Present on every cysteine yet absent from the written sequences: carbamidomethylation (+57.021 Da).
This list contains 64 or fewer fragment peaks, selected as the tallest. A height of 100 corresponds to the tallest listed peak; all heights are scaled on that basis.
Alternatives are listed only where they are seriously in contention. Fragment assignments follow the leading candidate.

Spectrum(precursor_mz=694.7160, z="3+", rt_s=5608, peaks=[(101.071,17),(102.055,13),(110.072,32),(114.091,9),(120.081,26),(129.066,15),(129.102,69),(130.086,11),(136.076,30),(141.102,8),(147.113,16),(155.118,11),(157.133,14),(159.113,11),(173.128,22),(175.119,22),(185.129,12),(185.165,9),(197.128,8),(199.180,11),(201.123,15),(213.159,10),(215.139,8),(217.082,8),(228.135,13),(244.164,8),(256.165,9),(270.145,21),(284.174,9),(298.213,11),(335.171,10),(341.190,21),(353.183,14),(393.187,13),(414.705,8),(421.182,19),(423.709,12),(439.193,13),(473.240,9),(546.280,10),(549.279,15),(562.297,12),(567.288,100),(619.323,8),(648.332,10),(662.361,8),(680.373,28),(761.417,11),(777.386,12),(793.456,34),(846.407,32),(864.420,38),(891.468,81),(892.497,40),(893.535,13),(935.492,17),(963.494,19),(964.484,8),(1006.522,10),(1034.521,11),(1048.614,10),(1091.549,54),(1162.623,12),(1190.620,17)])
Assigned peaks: internal AG-28 (101.071); Imm-E (102.055); Imm-H (110.072); internal AG (129.066); y1-18 (129.102); y1-17 (130.086); Imm-Y (136.076); y1 (147.113); internal VL-28 (185.165); internal VL (213.159); internal VAG (228.135); internal GVV (256.165); y2 (284.174); y3 (341.190); internal PEGH (421.182); b8-18^2 (423.709); b9-18^2 (473.240); b11^2 (546.280); y5-18 (549.279); b4 (562.297); y5 (567.288); b5 (619.323); y6-18 (662.361); y6 (680.373); b7 (777.386); y7 (793.456); b8-18 (846.407); b8 (864.420); b18-17^2 (891.468); a9 (935.492); b9 (963.494); b10 (1034.521); y10 (1048.614); b11 (1091.549); a12 (1162.623); b12 (1190.620)
Candidates: {"RYLEGTGSVAGVVLLPEGHK": "99%"}
Chemical formula: C93H152N26O28
Calculated monoisotopic mass: 2081.1269 Da
Intensity explained: 69%
Bond coverage: 14 of 19
Source protein: Epiplakin (EPPK1, P58107)
Residues whose order the peaks leave open: R1-E4, T6-G7, P16-E17

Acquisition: The sample originates from Homo sapiens. Recorded for this sample: strain: ZR-75-1; material: cultured breast cancer cells; health: breast carcinoma cell line; method: label-free LC-MS/MS, Q Exactive. Protease for the digest: trypsin. Note that fragmentation was by HCD.